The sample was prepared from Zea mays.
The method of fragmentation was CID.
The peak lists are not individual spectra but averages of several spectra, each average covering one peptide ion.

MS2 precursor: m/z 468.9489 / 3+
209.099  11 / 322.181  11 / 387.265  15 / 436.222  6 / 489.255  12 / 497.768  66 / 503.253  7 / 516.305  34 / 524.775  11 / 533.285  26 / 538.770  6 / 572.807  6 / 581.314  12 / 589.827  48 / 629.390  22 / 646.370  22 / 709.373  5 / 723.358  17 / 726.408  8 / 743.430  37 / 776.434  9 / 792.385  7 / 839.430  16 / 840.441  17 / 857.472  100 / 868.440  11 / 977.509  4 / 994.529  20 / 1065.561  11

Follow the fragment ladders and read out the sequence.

For precursor m/z 468.9489 and charge 3+: neutral mass 1403.825 Da.

The y series goes from the C-terminus, and its starting value is water plus a proton (19.018):
y ion 387.265: +368.247 = an unresolved gap
y ion 516.305: +129.040 = E
y ion 629.390: +113.085 = L/I
y ion 743.430: +114.040 = N
y ion 857.472: +114.042 = N
y ion 994.529: +137.057 = H
y ion 1065.561: +71.032 = A
Intact peptide (MH+) less the final y ion: 339.27 = an unresolved gap

These singly charged ions give only part of the sequence: [339.27]AHNNLE[368.247]. Read L as L or I.

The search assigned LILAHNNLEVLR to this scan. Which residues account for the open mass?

339.27 = LIL (calculated 339.252)
368.247 = VLR (calculated 368.254)
Calculated mass 1403.825 Da; observed 1403.825 Da.

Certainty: secure, 99%
Peak assignments: 857.472 -> y7 | 497.768 -> y8^2 | 589.827 -> y10^2 | 743.430 -> y6 | 516.305 -> y4 | 533.285 -> y9^2 | 646.370 -> y11^2 | 629.390 -> y5 | 994.529 -> y8 | 840.441 -> y7-17 | 387.265 -> y3 | 581.314 -> y10-17^2 | 489.255 -> y8-17^2 | 322.181 -> internal LAH | 1065.561 -> y9 | 524.775 -> y9-17^2 | 209.099 -> internal AH | 776.434 -> b7 | 726.408 -> y6-17 | 436.222 -> internal LAHN | 977.509 -> y8-17